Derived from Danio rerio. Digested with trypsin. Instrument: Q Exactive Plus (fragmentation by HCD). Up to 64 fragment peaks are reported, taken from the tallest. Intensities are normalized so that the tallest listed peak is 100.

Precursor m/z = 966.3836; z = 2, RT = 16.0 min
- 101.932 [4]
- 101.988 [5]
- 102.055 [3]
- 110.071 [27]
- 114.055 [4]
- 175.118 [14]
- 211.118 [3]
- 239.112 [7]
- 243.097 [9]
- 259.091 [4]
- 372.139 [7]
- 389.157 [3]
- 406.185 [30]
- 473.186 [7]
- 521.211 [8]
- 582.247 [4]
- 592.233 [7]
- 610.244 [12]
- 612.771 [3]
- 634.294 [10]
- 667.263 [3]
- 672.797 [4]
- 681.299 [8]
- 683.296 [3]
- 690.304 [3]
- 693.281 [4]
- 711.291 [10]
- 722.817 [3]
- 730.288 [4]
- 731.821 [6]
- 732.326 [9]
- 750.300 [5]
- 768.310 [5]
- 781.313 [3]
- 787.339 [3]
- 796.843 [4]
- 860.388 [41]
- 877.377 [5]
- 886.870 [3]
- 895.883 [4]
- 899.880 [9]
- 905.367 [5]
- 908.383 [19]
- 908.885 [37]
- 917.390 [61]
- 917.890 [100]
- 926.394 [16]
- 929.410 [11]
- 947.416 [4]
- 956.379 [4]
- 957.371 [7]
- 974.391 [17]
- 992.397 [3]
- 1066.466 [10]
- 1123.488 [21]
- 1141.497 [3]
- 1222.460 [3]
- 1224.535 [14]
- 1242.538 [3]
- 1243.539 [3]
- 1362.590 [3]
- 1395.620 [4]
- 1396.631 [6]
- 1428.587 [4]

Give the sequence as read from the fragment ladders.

For the precursor at m/z 966.3836 in charge state 2+, the neutral mass is 1930.753 Da.

y series (read from the C-terminus; start 19.018, water plus a proton):
y1 175.118: +156.100 = R
y3 406.185: +231.067 = a gap (could be A + C(+57.02), in either order)
y4 521.211: +115.026 = D
y5 634.294: +113.083 = L/I
y7 860.388: +226.094 = a gap (could be E + P, in either order)
The whole peptide (MH+) lies 1071.37 above the last y ion, matching an unread stretch

b ladder, read from the N-terminal end, beginning with a proton (1.007):
b1 114.055: +113.048 = A with the terminal +42.01
b2 243.097: +129.042 = E
b3 372.139: +129.042 = E
b4 473.186: +101.047 = T
b5 610.244: +137.058 = H
b6 711.291: +101.047 = T
b7 768.310: +57.019 = G
b8 905.367: +137.057 = H

From b 905.367, y 860.388 and the neutral mass: 167.01 = S(+79.97)

Reading, N- to C-terminus: (ac)-AEETHTGHS(ph){226.094}LD{231.067}R (unresolved stretches are given as masses). Each L may be isoleucine.

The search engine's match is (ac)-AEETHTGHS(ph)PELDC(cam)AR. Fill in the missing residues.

226.094 Da is PE, whose residues add up to 226.095.
231.067 Da is C(cam)A, whose residues add up to 231.068.
Peptide mass: 1930.752 Da (calculated).

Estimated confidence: 99%
Marked peaks: 175.118 y1 | 406.185 y3 | 521.211 y4 | 634.294 y5 | 860.388 y7 | 730.288 y12^2+ | 114.055 b1 | 243.097 b2 | 372.139 b3 | 473.186 b4 | 610.244 b5 | 711.291 b6 | 768.310 b7 | 905.367 b8 | 389.157 y3-NH3 | 929.410 y8-H3PO4 | 1066.466 y9-H3PO4 | 1123.488 y10-H3PO4 | 1224.535 y11-H3PO4 | 612.771 y11-H3PO4^2+ | 681.299 y12-H3PO4^2+ | 731.821 y13-H3PO4^2+ | 592.233 b5-H2O | 693.281 b6-H2O | 750.300 b7-H2O | 974.391 b9-H3PO4 | 1428.587 b13-H3PO4 | 582.247 a5 | 683.296 a6 | 877.377 a8 | 917.390 precursor-H3PO4^2+ | 957.371 precursor-H2O^2+ | 211.118 int. TH-CO | 239.112 int. TH | 259.091 int. EE | 102.055 immonium E | 110.071 immonium H | 732.326 y13-H3PO4^2+ 13C | 917.890 precursor-H3PO4^2+ 13C